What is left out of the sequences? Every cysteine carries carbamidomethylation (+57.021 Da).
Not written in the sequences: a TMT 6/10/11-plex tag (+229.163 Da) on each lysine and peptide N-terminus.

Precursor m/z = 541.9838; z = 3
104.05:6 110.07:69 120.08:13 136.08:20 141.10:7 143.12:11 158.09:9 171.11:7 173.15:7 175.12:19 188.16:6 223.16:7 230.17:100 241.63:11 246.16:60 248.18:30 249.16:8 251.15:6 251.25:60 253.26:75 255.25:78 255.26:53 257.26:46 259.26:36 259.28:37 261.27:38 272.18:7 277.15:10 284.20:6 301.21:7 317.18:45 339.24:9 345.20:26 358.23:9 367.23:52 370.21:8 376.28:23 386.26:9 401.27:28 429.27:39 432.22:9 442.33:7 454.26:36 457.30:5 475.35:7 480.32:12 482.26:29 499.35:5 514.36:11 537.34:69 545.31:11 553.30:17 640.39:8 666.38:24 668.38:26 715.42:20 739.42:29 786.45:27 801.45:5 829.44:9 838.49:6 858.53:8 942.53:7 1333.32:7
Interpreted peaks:
y1 +R 175.12
y2 +A 246.16
y4 +AD 432.22
y5 +L 545.31
y7 +GL 715.42
y8 +A 786.45
b1 +H 367.23
b2 +I 480.32
b3 +G 537.34
b4 +M 668.38
b5 +A 739.42
b5^2+ 370.21
b6 +V 838.49
y1-17 158.09
y6-18 640.39
a1 339.24
int GLL 284.20
imm. M 104.05
imm. H 110.07
tag ion 230.17
Likeliest peptide: HIGMAVAGLLADAR
Confidence: 99%
PTMs: only the fixed ones | Molecular formula: C68[13C]4H123N20[15N]O19S | Monoisotopic mass: 1622.9129 Da | Mass error: +10.2 ppm | Cleavages seen: 11 of 13 | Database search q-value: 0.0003 | From protein: Proteasome subunit alpha type (MGAL_10B021000, A0A8B6CYK1) | Taxon: Mytilus galloprovincialis | Order not fixed by the main ion series: G8-L9, A11-D12
Likely interfering peptide: DHALYLWIHLKPTANVK (5+, m/z 542.13): y1 376.28, y2 475.35, b2 482.26, b3 553.30, b4 666.38, b5 829.44, y6 858.53, b6 942.53

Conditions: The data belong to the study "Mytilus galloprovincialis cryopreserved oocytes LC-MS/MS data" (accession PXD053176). Taxonomy: Mytilus galloprovincialis. Experimental condition: material: oocytes; multiplexed conditions: seawater control, DMSO 1.5 M, ethylene glycol 1.5 M, each cryoprotectant with flash freezing or monitored slow freezing; fraction: 8. The protein sample was treated with trypsin for digestion. The mass spectrometer used for acquisition was LTQ Orbitrap Elite.